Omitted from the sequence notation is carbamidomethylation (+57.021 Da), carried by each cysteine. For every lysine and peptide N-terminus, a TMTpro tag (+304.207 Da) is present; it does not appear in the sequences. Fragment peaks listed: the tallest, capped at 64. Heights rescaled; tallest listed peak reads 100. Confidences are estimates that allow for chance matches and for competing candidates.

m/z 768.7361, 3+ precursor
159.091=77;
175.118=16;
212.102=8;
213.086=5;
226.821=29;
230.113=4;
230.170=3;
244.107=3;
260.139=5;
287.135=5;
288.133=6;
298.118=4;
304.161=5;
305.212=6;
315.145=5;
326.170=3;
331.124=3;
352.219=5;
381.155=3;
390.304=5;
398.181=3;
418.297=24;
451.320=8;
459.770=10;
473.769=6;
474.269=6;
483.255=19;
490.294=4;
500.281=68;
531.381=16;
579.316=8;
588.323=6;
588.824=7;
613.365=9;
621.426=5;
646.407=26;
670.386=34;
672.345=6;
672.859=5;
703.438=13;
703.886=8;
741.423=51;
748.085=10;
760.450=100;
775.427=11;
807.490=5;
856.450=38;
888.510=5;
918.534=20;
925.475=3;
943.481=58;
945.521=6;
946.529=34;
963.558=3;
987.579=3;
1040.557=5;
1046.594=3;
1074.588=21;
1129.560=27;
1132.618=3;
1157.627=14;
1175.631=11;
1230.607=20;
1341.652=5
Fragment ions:
175.118 y1
304.161 y2
500.281 y4
613.365 y5
670.386 y6
741.423 y7
856.450 y8
943.481 y9
1129.560 y10
1230.607 y11
418.297 b1
531.381 b2
646.407 b3
760.450 b5
946.529 b6
1074.588 b7
1175.631 b8
287.135 y2-NH3
483.255 y4-NH3
925.475 y9-H2O
1157.627 b8-H2O
390.304 a1
918.534 a6
1046.594 a7
212.102 internal-QT-H2O
230.113 internal-QT
244.107 internal-GW
260.139 internal-TW-CO
288.133 internal-TW
315.145 internal-WQ
326.170 internal-PVE
331.124 internal-SDAG
159.091 immonium W
305.212 tag ion
Likeliest peptide: LLDGGWQTWSDAGLPVER (confidence 99%)
Calculated mass: 2303.1871 Da
Precursor error: -0.3 ppm
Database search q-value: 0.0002
Residues the ladder does not order: P15-V16

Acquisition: Proteolysis was carried out with trypsin. Note that the instrument was Orbitrap Fusion Lumos.